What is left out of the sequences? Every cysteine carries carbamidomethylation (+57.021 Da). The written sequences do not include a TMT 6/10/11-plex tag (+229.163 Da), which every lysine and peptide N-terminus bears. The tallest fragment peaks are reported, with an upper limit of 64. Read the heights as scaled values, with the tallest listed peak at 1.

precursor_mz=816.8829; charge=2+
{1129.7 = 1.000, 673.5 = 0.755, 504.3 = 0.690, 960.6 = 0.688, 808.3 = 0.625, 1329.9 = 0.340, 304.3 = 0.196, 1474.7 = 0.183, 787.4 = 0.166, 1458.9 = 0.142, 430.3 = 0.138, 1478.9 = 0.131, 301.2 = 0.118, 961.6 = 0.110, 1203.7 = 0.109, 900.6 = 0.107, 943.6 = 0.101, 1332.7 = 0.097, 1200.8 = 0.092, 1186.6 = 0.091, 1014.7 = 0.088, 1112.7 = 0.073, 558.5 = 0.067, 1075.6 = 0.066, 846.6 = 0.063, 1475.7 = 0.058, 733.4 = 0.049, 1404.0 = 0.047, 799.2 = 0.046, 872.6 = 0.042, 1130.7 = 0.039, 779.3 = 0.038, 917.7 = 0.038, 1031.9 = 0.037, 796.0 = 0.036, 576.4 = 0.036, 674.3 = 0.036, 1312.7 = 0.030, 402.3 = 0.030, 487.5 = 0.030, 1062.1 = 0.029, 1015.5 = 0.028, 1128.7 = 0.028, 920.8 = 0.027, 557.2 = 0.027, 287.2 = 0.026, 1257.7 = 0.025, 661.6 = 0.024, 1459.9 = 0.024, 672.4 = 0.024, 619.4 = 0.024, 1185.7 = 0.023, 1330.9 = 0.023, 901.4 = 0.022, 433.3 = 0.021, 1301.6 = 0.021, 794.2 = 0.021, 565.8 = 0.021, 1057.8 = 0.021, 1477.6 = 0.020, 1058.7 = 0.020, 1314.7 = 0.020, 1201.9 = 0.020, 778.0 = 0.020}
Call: AEQDNLNDAEER (0.99)
Modified residues: only the fixed ones
Chemical formula: C62[13C]4H106N19[15N]O28
Theoretical neutral mass: 1631.7590 Da
Bond coverage: 11 of 11
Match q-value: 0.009
Taxon: Mus musculus
Neutral mass: 1631.751 Da
Cleavage: one end was not made by the enzyme
Labelled peaks:
* 287.2 = y2-NH3
* 301.2 = b1
* 304.3 = y2
* 402.3 = a2
* 430.3 = b2
* 433.3 = y3
* 504.3 = y4
* 558.5 = b3
* 619.4 = y5
* 673.5 = b4
* 674.3 = b4+i
* 733.4 = y6
* 787.4 = b5
* 808.3 = precursor-H2O(2+)
* 846.6 = y7
* 872.6 = a6
* 900.6 = b6
* 901.4 = b6+i
* 943.6 = y8-NH3
* 960.6 = y8
* 961.6 = y8+i
* 1014.7 = b7
* 1075.6 = y9
* 1112.7 = b8-NH3
* 1129.7 = b8
* 1130.7 = b8+i
* 1185.7 = y10-H2O
* 1186.6 = y10-NH3
* 1200.8 = b9
* 1201.9 = b9+i
* 1203.7 = y10
* 1312.7 = b10-NH3
* 1314.7 = y11-H2O
* 1329.9 = b10
* 1330.9 = b10+i
* 1332.7 = y11
* 1458.9 = b11
* 1459.9 = b11+i

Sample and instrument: Origin (species): Mus musculus. The sample: strain: Diversity Outbred; material: heart; mixed in run: 10 mice of ages 6, 12 and 18 months, both sexes. Digestion of the proteins employed trypsin. Fragmentation by CID; spectra measured on Orbitrap Fusion. The fragment scans are low resolution (about ±0.5 m/z).